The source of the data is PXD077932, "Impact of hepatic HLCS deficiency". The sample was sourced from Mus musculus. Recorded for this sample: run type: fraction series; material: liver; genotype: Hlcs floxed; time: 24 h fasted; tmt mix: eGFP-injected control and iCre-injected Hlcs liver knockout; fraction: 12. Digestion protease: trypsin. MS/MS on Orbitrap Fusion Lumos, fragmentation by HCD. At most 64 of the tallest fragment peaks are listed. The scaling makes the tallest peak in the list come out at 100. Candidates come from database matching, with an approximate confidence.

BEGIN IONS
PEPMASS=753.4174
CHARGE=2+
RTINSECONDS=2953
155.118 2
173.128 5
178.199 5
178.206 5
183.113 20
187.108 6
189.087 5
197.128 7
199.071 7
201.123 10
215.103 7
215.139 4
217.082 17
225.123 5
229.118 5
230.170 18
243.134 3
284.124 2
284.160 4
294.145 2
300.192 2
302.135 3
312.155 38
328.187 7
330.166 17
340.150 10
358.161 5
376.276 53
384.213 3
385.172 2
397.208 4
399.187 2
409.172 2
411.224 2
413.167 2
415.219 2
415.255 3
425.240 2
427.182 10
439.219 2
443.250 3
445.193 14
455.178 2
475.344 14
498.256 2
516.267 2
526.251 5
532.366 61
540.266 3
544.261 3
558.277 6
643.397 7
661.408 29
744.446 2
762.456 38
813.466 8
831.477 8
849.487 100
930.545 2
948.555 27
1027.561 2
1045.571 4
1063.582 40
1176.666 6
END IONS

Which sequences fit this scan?
LSEIDVSTEGVK[TMT6plex]
P(correct): 0.99
Close rivals: none

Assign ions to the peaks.
y1 = 376.276, y2 = 475.344, y3 = 532.366, y4 = 661.408, y5 = 762.456, y6 = 849.487, y7 = 948.555, y8 = 1063.582, y9 = 1176.666, b2 = 201.123, b3 = 330.166, b4 = 443.250, b5 = 558.277, y4-H2O = 643.397, y5-H2O = 744.446, y6-H2O = 831.477, y7-H2O = 930.545, y8-H2O = 1045.571, b2-H2O = 183.113, b3-H2O = 312.155, b5-H2O = 540.266, a2 = 173.128, a4 = 415.255, int. VS = 187.108, int. ST = 189.087, int. SE-H2O = 199.071, int. DV = 215.103, int. EI-CO = 215.139, int. SE = 217.082, int. EI-H2O = 225.123, int. ID = 229.118, int. EI = 243.134, int. DVS-H2O = 284.124, int. DVS = 302.135, int. IDV = 328.187, int. EID-H2O = 340.150, int. EID = 358.161, int. IDVS = 415.219, int. SEID = 445.193, intact tag = 230.170

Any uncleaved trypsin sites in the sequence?
No.

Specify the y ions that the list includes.
y1, y2, y3, y4, y5, y6, y7, y8 and y9.

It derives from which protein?
EF-hand domain-containing protein D2 (Efhd2, Q9D8Y0), residues 177 to 188.